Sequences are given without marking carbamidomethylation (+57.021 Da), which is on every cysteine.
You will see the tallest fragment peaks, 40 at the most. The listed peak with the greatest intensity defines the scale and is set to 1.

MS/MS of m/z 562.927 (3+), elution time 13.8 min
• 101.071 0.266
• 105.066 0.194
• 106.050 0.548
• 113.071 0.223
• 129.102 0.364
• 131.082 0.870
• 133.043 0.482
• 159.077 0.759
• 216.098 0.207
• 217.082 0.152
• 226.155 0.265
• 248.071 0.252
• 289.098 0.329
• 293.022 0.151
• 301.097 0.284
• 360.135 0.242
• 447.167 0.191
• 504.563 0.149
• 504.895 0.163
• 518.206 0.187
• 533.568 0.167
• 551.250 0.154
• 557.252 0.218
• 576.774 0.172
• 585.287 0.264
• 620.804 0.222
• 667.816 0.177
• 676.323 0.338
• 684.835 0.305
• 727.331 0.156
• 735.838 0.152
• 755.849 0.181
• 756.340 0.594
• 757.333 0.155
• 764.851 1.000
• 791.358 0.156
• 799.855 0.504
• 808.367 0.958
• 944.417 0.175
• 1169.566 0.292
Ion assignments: 106.050 y1, 944.417 y8, 1169.566 y10, 585.287 y10^2+, 620.804 y11^2+, 684.835 y12^2+, 764.851 y13^2+, 808.367 y14^2+, 159.077 b2, 447.167 b4, 518.206 b5, 727.331 b13^2+, 791.358 b14^2+, 216.098 y2-H2O, 217.082 y2-NH3, 576.774 y10-NH3^2+, 676.323 y12-NH3^2+, 755.849 y13-H2O^2+, 756.340 y13-NH3^2+, 799.855 y14-NH3^2+, 301.097 b3-H2O, 131.082 a2, 557.252 precursor-NH3^3+, 226.155 int PK, 248.071 int SC, 289.098 int CQ, 360.135 int CQA, 101.071 imm. Q, 133.043 imm. C(cam)
Potential peptides:
  ASCQAPKTFKSCSQS [very high]
Modified residues: only the fixed ones | Calculated mass: 1685.7501 Da | Matched intensity: 84% | Bond coverage: 8 of 14 | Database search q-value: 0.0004 | Protein: Mucin-6 (MUC6, Q6W4X9) | Location: 762-776 | Protein's organism: Homo sapiens | Measured neutral mass: 1685.759 Da

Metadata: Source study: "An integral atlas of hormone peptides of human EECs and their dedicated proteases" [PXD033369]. The sample is from Homo sapiens. A protease was not used on the sample before the peptides were measured. Mass spectrometer used: Orbitrap Exploris 480.